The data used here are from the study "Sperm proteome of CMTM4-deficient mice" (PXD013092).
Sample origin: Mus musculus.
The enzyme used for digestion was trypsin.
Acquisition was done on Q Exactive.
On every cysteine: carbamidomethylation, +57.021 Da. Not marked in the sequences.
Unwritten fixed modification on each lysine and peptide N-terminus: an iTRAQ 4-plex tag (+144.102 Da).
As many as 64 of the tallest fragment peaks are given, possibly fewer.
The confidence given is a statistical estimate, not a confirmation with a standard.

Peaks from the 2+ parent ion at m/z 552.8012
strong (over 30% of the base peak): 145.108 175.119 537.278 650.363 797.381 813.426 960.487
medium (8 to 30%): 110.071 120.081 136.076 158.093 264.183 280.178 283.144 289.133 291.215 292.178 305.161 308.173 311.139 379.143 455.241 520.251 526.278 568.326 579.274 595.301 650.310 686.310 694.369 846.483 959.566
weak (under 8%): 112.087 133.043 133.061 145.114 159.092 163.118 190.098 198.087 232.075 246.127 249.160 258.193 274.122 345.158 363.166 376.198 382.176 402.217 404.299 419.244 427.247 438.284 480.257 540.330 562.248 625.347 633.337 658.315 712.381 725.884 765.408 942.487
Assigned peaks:
112.09  imm. R-NH3
120.08  imm. F
136.08  imm. Y
145.11  cleaved tag
158.09  y_1-NH3
175.12  y_1
264.18  a_1
292.18  b_1
305.16  y_2-NH3
345.16  internal-SQF-H2O
363.17  internal-SQF
427.25  a_2
455.24  b_2
520.25  y_4-NH3
537.28  y_4
540.33  a_3
568.33  b_3
633.34  y_5-NH3
650.36  y_5
765.41  b_5-H2O
813.43  y_6
Best match: FYLSQFR (20%); alternatively FLYSQFR (15%); alternatively something else (65%)
Precursor neutral mass: 1103.588 Da